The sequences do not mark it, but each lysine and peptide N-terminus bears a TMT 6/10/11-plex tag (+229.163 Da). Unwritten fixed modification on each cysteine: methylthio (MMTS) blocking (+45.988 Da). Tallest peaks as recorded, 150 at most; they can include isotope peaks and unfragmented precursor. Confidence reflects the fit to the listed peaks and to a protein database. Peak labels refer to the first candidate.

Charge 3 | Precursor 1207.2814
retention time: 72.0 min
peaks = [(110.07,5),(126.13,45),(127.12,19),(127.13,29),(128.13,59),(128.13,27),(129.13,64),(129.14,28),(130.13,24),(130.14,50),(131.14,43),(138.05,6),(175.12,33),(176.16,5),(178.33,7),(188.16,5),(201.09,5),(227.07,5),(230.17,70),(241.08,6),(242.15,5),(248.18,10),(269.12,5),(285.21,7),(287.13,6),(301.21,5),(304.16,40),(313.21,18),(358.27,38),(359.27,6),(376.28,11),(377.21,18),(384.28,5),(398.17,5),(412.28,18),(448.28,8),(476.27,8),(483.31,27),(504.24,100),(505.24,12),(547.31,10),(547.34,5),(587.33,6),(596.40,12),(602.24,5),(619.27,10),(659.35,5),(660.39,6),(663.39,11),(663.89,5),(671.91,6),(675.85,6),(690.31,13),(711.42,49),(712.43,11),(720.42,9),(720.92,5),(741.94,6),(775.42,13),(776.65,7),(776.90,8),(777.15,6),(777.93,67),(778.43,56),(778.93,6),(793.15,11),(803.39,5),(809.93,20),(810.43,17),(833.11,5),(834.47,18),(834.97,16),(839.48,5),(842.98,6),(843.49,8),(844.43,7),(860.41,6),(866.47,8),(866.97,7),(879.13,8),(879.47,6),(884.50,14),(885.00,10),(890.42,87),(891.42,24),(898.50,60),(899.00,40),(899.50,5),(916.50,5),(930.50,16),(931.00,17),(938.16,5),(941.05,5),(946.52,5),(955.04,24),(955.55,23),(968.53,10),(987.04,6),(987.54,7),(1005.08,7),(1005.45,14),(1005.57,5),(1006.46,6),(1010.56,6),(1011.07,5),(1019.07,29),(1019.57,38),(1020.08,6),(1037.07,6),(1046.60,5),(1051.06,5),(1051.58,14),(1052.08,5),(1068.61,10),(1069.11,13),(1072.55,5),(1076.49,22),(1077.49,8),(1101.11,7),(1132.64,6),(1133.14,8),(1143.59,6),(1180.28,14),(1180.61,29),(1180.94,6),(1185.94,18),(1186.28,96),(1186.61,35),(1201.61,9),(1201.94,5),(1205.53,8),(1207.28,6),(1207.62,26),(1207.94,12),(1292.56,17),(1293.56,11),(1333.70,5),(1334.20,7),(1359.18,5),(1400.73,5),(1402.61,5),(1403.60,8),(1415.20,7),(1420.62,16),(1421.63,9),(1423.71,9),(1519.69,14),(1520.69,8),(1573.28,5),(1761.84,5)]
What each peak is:
y1 +R 175.12
y2 +E 304.16
y4 +AE 504.24
y5 +D 619.27
y6 +A 690.31
y7 +L 803.39
y8 +S 890.42
y9 +D 1005.45
y10 +A 1076.49
y11 +E 1205.53
y12 +S 1292.56
y13 +Q 1420.62
y14 +V 1519.69
y22(2+) 1359.18
b11(2+) 866.47
y2-NH3 287.13
y5-NH3 602.24
y13-H2O 1402.61
y13-NH3 1403.60
parent-NH3(3+) 1201.61
parent(3+) 1207.28
int. KND 587.33
whole tag 230.17
reporter ion 126.13
reporter ion 127.12
reporter ion 127.13
reporter ion 128.13
reporter ion 128.13
reporter ion 129.13
reporter ion 129.14
reporter ion 130.13
reporter ion 130.14
reporter ion 131.14
y4+i 505.24
b11(2+)+i 866.97
y8+i 891.42
y9+i 1006.46
y10+i 1077.49
parent-NH3(3+)+i 1201.94
y12+i 1293.56
y13+i 1421.63
y14+i 1520.69
Match: MVALMQEKNDLQLQVQSEADSLADAEER
How sure: secure
Could also be: none
Mass error: -1.4 ppm
Backbone bonds with an ion: 15 of 27
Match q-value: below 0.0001
Organism: Mus musculus
Order taken from the database: M1-Q6, E7-L11, Q12-Q14, A25-E26

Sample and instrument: The sample under study is from Mus musculus. Conditions of this sample: strain: C57BL/6J; material: quadriceps muscle; extract: TiO2 phosphopeptide enrichment (acetyl-lysine flow-through); sex: male; mixed groups: young, aged, aged + Corylin, pooled reference. Peptides were produced with trypsin as the protease. Instrument for these spectra: Orbitrap Fusion Lumos.